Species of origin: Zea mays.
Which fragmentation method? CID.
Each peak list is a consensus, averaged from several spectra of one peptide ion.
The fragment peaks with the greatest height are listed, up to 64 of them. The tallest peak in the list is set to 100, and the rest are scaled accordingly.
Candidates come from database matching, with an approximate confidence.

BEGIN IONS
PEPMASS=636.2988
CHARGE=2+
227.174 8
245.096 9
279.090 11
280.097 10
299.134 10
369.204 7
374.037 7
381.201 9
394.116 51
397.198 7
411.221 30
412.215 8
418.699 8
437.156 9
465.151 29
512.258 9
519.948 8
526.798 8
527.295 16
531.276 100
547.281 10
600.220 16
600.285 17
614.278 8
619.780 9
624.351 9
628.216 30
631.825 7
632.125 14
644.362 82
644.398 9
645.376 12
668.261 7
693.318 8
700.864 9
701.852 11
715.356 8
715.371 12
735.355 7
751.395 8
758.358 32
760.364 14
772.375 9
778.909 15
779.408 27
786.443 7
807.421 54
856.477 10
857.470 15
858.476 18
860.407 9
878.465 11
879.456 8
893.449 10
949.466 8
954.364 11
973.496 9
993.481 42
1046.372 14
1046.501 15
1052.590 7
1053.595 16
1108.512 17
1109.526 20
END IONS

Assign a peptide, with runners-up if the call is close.
* YDDAYIGGIER (99%)

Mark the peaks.
b(2) = 279.090; b(3) = 394.116; a(4) = 437.156; b(4) = 465.151; y(5) = 531.276; a(5) = 600.220; b(5) = 628.216; y(6) = 644.362; y(6) isotope = 645.376; y(7) = 807.421; y(8) = 878.465; y(8) isotope = 879.456; y(9) = 993.481; y(10) = 1108.512; y(10) isotope = 1109.526